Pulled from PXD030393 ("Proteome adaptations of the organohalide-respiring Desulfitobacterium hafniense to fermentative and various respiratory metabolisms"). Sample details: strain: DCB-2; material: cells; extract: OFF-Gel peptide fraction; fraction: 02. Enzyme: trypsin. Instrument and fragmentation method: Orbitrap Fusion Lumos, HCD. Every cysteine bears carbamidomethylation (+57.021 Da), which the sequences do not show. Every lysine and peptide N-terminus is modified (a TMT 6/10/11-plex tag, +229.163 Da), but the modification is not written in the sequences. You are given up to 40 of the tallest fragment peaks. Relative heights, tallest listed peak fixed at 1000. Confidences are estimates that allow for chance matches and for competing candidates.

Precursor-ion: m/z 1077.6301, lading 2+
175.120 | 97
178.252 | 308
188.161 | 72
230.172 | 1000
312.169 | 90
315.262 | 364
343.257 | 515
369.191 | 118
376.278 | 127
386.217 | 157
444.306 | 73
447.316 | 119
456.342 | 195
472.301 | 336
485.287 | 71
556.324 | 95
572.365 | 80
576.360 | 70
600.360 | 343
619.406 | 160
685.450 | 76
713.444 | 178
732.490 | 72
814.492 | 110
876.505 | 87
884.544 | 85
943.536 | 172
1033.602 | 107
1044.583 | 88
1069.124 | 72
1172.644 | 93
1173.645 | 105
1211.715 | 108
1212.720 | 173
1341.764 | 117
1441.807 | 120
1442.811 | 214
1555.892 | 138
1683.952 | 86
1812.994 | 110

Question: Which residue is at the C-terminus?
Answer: Arginine (R).

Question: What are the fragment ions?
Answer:
y1 +R 175.12
y4 +GPG 386.22
y5 +V 485.29
y6 +A 556.32
y12 1211.72
y14 +TE 1441.81
b1 +I 343.26
b2 +E 472.30
b3 +Q 600.36
b4 +L 713.44
b5 +T 814.49
b6 +E 943.54
b7 +T 1044.58
b8 +Q 1172.64
y3-NH3 312.17
y4-NH3 369.19
a1 315.26
a2 444.31
a3 572.37
a4 685.45
cleaved tag 230.17
b8 isotope 1173.65

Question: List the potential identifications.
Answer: IEQLTETQVTLIAVGPGR (confident)

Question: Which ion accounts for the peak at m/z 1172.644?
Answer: The ion b8 gives the peak at m/z 1172.644; it corresponds to the first 8 residues (IEQLTETQ), charge 1+.

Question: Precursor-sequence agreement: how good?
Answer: The m/z calculates to 1077.6202, so the error is +9.2 ppm.

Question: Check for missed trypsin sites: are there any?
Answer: No.

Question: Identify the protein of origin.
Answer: Adenylosuccinate synthetase (purA, B8G0I5), residues 400 to 417.